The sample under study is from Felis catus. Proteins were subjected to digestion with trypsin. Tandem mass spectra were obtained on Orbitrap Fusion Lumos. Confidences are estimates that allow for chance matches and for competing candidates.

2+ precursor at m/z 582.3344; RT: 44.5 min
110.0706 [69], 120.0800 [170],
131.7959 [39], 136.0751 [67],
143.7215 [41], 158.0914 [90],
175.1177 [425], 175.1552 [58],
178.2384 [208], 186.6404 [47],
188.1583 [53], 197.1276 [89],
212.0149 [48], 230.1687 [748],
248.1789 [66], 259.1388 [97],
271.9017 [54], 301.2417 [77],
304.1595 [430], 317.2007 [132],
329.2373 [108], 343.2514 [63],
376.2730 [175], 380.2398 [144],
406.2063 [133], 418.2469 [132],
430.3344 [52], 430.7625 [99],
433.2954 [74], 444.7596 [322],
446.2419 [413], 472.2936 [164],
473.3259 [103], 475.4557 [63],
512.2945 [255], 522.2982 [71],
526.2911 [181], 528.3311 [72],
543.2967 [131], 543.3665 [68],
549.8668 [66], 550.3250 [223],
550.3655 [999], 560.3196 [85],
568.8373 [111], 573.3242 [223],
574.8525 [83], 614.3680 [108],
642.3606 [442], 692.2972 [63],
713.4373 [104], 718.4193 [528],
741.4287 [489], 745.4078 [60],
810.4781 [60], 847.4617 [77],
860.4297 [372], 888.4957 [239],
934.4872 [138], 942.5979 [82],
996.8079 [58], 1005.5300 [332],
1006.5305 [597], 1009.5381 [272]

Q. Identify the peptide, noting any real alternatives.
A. (+229.16)-SEPVVFTR
Confidence: almost certain

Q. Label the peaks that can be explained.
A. 175.1177 -> y1 | 522.2982 -> y4 | 718.4193 -> y6 | 847.4617 -> y7 | 317.2007 -> b1 | 446.2419 -> b2 | 543.2967 -> b3 | 642.3606 -> b4 | 741.4287 -> b5 | 888.4957 -> b6 | 158.0914 -> y1-NH3 | 259.1388 -> y2-NH3 | 406.2063 -> y3-NH3 | 418.2469 -> a2 | 614.3680 -> a4 | 713.4373 -> a5 | 573.3242 -> precursor-H2O^2+ | 120.0800 -> imm(F) | 230.1687 -> whole tag

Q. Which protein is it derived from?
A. Family with sequence similarity 114 member A2 (FAM114A2, A0ABI7X1I5), residues 111 to 118.

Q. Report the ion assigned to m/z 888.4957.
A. That peak, m/z 888.4957, is b6: the first 6 residues (SEPVVF), charge 1+.